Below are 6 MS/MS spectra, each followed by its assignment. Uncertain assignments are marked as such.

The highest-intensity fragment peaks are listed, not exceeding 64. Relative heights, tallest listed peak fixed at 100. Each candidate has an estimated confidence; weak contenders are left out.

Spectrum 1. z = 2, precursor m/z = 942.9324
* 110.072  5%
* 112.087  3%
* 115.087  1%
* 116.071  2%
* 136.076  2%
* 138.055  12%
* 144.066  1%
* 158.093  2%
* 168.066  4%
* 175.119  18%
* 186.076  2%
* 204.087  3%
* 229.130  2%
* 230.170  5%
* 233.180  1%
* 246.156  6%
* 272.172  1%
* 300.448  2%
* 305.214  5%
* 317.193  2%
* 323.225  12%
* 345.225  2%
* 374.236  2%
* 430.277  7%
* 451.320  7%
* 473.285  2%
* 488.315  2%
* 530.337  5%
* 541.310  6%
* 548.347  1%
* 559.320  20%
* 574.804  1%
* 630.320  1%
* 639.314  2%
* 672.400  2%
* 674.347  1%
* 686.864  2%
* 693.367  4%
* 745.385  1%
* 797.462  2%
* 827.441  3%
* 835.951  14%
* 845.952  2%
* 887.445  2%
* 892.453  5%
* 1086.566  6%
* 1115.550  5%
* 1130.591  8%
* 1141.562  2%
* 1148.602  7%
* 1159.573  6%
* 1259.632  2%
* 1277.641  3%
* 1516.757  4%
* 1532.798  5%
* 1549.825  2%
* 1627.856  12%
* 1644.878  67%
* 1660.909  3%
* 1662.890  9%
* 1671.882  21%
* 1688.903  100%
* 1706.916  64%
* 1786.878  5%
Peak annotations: immonium R-NH3 (112.087); y1-NH3+ (158.093); y1+ (175.119); y2-NH3+ (229.130); y2+ (246.156); whole tag (305.214); y3+ (317.193); y4+ (430.277); b2-H3PO4+ (530.337); y5-H2O+ (541.310); y5+ (559.320); y6+ (674.347); y7+ (745.385); y8+ (892.453); y11-H3PO4+ (1159.573)
Match: [TMTpro]-S[Phospho]RPTS[Phospho]FADELAAR
Reliability: favoured, 70%
Other possibilities: [TMTpro]-S[Phospho]RPT[Phospho]SFADELAAR (outside chance, 30%)
Positional isomers that this scan does not fully resolve.

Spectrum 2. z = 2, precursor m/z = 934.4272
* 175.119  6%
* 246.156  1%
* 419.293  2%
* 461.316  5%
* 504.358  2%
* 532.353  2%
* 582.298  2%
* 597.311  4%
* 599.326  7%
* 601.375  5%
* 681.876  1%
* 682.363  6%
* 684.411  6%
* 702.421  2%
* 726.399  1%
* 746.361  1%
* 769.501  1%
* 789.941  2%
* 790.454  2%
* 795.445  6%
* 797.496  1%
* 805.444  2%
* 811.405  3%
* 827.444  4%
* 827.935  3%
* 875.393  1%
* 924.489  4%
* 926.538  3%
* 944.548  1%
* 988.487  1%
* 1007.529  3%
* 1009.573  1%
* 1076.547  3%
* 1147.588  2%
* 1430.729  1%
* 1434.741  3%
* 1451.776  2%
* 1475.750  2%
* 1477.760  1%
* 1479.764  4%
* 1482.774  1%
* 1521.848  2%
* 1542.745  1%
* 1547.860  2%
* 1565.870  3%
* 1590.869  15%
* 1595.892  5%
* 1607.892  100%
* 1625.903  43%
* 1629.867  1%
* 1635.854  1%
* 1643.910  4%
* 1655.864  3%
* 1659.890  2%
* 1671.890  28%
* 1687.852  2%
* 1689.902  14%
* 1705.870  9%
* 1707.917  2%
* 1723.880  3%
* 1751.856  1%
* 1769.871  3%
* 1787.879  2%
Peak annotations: y1+ (175.119); y2+ (246.156); b1+ (461.316); a2+ (504.358); b2+ (532.353); y5-NH3+ (582.298); y5+ (599.326); b3-H3PO4+ (601.375); y6-CH4SO+ (682.363); y6+ (746.361); y7-CH4SO+ (811.405); y8-CH4SO+ (924.489); y8+ (988.487)
Match: [TMTpro]-RAS[Phospho]T[Phospho]IEM[Oxidation]PQQAR
Reliability: probable, 90%
Other possibilities: nothing close

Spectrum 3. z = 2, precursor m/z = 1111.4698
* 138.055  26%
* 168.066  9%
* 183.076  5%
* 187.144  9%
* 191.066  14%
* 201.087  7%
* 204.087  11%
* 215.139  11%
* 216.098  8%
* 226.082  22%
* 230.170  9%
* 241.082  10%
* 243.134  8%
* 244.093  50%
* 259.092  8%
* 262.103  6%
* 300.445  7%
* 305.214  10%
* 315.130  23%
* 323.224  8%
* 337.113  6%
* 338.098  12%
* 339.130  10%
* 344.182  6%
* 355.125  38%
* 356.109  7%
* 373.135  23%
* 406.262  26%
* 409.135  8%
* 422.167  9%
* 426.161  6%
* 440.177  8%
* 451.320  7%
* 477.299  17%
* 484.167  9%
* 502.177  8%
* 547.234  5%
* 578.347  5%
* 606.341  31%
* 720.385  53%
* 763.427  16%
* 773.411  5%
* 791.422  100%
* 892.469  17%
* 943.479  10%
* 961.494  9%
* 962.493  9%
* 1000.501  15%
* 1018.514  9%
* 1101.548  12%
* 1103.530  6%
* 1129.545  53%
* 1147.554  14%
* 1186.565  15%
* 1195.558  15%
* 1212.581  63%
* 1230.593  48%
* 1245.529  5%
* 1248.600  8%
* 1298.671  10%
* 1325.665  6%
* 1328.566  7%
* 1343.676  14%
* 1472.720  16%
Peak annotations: y2+ (191.066); y3-H2O+ (244.093); y3+ (262.103); whole tag (305.214); AEN internal (315.130); ETL internal (344.182); y4-H2O+ (373.135); b1+ (406.262); b2+ (477.299); EENE internal (502.177); a3+ (578.347); b3+ (606.341); b4+ (720.385); a5+ (763.427); b5-H2O+ (773.411); b5+ (791.422); b6+ (892.469); b7-H3PO4+ (961.494); b7-H3PO4+ iso1 (962.493); b8-H3PO4+ (1018.514); b9-H3PO4+ (1147.554); b9+ (1245.529); b10-H3PO4+ (1248.600); b10-H2O+ (1328.566)
Match: [TMTpro]-TAENATS[Phospho]GETLEENEAGD
Reliability: secure, 98%
Other possibilities: nothing close

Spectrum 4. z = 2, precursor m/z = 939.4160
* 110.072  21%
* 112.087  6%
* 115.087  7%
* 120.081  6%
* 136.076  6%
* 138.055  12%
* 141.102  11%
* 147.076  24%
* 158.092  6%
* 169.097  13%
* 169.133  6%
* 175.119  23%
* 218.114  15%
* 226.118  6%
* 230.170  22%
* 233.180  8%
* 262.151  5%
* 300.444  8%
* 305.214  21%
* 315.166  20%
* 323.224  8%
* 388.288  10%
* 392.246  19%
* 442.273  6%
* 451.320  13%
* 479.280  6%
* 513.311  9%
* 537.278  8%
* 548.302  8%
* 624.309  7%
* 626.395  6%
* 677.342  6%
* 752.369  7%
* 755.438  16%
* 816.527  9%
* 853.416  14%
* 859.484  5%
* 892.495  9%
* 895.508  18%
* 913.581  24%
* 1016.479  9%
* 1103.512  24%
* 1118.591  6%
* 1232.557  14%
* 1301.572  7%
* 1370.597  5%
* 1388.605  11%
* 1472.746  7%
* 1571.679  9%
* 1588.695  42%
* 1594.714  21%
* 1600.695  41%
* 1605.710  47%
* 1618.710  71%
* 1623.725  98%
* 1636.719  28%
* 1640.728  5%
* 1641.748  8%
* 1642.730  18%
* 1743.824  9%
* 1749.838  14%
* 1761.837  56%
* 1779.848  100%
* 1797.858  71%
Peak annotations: immonium R-NH3 (112.087); immonium F (120.081); immonium Y (136.076); y1-NH3+ (158.092); y1+ (175.119); y2+ (262.151); whole tag (305.214); b1+ (392.246); b2+ (479.280); y4+ (537.278); b3-H3PO4+ (548.302); y5+ (624.309); b4-H3PO4+ (677.342); y6+ (752.369); y7+ (853.416); y8+ (1016.479); y9+ (1103.512); y10+ (1232.557); y11-H3PO4+ (1301.572); y12-H3PO4+ (1388.605)
Match: [TMTpro]-SSS[Phospho]ESYTQSFQSR
Reliability: secure, 98%
Other possibilities: nothing close

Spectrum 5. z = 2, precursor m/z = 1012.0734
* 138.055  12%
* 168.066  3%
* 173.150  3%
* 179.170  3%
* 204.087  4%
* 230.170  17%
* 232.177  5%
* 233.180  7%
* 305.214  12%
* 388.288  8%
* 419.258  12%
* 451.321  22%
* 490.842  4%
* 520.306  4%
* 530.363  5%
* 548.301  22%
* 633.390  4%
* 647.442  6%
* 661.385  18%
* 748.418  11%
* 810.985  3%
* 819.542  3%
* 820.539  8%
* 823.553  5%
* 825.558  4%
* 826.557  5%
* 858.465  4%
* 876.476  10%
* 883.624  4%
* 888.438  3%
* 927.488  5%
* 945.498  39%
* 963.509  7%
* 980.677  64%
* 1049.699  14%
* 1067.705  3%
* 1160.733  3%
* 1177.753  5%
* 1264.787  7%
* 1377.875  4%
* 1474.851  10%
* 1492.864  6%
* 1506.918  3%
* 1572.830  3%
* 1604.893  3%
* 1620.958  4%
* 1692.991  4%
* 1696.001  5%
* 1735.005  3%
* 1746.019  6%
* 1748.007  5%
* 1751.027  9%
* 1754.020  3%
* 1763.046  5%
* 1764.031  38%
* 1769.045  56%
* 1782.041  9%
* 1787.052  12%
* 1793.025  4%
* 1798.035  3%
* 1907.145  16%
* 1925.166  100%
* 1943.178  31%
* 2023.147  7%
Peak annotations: whole tag (305.214); b1+ (419.258); y1+ (451.321); a2+ (520.306); b2+ (548.301); a3+ (633.390); b3+ (661.385); b4+ (748.418); b5-H2O+ (858.465); b5+ (876.476); y2+ (883.624); b6-H3PO4+ (945.498); y3+ (980.677); y4-H3PO4+ (1049.699); y5-H3PO4+ (1177.753); y6-H3PO4+ (1264.787); y7-H3PO4+ (1377.875); b8-H3PO4+ (1474.851); y8-H3PO4+ (1506.918); b8+ (1572.830); y8+ (1604.893); precursor+ (2023.147)
Match: [TMTpro]-NELSQS[Phospho]PK[TMTpro]K[TMTpro]
Reliability: secure, 99%
Other possibilities: nothing close

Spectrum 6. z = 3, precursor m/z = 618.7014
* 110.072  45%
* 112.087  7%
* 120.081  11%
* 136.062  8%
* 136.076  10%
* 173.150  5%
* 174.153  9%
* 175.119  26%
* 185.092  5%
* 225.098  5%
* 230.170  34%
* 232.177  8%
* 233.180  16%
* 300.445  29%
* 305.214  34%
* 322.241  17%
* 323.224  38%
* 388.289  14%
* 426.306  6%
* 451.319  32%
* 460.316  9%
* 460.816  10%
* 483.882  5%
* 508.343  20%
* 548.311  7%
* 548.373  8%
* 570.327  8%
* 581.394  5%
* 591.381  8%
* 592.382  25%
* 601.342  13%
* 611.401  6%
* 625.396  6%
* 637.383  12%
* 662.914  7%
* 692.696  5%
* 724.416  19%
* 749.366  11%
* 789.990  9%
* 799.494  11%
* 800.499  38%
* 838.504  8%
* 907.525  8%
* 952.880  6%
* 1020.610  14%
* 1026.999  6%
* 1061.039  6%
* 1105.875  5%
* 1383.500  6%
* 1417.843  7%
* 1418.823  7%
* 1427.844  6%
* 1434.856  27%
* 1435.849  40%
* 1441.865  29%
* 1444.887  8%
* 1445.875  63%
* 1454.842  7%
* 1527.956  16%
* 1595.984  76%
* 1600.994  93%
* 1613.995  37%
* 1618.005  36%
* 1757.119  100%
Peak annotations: whole tag (305.214); y1+ (451.319); b3-H3PO4++ (460.316); b3-H3PO4++ iso1 (460.816); y2+ (508.343); y3+ (637.383); y4+ (724.416)
Match: [TMTpro]-K[TMTpro]LS[Phospho]LSEGK[TMTpro]
Reliability: probable, 90%
Other possibilities: nothing close

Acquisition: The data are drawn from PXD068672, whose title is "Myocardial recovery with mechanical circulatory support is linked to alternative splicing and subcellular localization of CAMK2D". The sample derives from Homo sapiens. The digestion used trypsin. For these measurements the instrument was Q Exactive HF-X. Peaks come from MaxQuant's processed lists, in which most multiply charged fragments are given as 1+.